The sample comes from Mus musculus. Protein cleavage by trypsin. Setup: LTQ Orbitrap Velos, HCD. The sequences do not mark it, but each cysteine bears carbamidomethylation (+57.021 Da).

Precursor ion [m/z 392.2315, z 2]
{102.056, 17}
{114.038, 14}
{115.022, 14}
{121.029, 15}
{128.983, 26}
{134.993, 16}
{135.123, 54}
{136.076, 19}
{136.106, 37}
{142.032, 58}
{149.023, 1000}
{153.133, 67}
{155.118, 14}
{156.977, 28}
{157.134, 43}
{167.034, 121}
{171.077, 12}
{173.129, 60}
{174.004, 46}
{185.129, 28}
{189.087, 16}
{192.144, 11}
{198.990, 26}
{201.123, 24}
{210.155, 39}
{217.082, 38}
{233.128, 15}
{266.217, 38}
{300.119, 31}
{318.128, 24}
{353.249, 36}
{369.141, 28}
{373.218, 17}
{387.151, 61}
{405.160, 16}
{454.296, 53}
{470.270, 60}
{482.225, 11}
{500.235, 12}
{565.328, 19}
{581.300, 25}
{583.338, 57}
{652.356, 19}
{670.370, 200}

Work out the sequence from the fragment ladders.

A neutral mass of 782.448 Da follows from the precursor at m/z 392.2315 with charge 2+.

y series, reading in from the C-terminus, initial value water plus a proton (19.018):
y1 153.133: +134.115 = K(+6.02)
y2 266.217: +113.084 = L/I
y3 353.249: +87.032 = S
y4 454.296: +101.047 = T
y5 583.338: +129.042 = E
y6 670.370: +87.032 = S
From the end of the y ladder to the whole peptide (MH+): 113.09 = L/I

Result: LSETSIK[Label:13C(6)], 782.448 Da (calculated). These steps cannot tell L from I.

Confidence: 99%
Peak identities:
y(6)	670.370
y(1)	153.133
a(2)	173.129
y(5)	583.338
y(1)-H2O	135.123
y(4)	454.296
y(2)	266.217
y(1)-NH3	136.106
y(3)	353.249
internal SET-H2O	300.119
internal SET	318.128
b(2)	201.123
y(6)-H2O	652.356
y(5)-H2O	565.328
imm E	102.056
internal SETS	405.160
b(5)-H2O	500.235